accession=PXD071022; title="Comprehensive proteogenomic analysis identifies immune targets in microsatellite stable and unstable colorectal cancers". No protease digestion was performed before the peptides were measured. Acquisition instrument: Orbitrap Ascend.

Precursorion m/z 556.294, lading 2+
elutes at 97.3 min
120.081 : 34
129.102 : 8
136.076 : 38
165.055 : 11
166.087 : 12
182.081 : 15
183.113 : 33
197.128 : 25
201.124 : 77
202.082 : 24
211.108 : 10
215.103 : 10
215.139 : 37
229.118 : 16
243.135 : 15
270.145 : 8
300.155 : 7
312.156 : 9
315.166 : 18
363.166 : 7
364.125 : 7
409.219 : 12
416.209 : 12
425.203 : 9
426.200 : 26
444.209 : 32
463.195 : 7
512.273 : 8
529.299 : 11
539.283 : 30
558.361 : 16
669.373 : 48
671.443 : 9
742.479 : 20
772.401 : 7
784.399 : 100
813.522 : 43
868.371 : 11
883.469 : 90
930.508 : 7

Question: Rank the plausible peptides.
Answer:
  EVVDLFRAY, probability 0.99

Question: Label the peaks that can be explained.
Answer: 182.08 = y1, 409.22 = y3, 669.37 = y5, 784.40 = y6, 883.47 = y7, 229.12 = b2, 930.51 = b8, 211.11 = b2-18, 425.20 = b4-18, 201.12 = a2, 215.10 = VD internal, 120.08 = immonium F, 136.08 = immonium Y